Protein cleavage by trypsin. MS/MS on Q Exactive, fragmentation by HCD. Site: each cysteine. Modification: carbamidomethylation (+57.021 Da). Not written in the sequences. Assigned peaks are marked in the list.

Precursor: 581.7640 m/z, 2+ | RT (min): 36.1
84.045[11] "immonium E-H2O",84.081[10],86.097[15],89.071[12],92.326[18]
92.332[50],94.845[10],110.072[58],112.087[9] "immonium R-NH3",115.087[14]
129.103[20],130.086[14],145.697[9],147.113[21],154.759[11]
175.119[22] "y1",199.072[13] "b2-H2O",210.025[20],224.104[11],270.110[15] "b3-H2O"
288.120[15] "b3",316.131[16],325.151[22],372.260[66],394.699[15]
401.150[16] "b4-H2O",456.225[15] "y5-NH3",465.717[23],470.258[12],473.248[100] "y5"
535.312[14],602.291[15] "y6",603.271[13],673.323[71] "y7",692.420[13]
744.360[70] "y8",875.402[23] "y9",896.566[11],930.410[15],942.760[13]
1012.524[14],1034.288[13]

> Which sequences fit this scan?
ESAMAAEPGGSR
Confidence: confident

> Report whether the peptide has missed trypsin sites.
No, none.

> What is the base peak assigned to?
Identity of m/z 473.248: y5 - the last 5 residues (PGGSR), charge 1+.